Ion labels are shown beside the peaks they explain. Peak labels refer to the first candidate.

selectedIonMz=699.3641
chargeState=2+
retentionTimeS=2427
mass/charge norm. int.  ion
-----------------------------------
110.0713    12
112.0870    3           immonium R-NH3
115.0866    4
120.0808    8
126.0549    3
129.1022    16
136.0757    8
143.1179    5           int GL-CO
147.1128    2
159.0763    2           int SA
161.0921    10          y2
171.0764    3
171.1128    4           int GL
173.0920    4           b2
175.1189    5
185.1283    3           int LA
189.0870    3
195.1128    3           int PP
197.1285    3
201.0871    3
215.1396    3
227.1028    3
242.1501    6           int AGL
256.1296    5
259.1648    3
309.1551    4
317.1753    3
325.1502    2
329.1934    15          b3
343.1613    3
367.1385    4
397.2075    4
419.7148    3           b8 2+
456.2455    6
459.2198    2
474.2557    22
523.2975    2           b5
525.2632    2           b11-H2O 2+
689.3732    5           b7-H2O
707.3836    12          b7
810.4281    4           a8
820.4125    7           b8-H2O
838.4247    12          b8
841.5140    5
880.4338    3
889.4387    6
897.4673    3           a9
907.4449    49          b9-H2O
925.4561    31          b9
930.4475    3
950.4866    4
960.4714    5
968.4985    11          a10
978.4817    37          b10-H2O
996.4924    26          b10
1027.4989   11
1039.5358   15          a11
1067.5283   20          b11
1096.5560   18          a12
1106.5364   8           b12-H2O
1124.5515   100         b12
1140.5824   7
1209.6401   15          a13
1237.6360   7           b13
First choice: TARPPPSMSAAGLAA (prob. 99%)
PTMs: none; Theoretical neutral mass: 1396.7133 Da; Cleavages seen: 10 of 14; Taxon: Homo sapiens

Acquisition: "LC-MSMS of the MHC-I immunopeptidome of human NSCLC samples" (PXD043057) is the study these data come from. Material from Homo sapiens was analysed. Keep in mind that nobody digested this sample with a protease before measuring it. Spectra from orbitrap.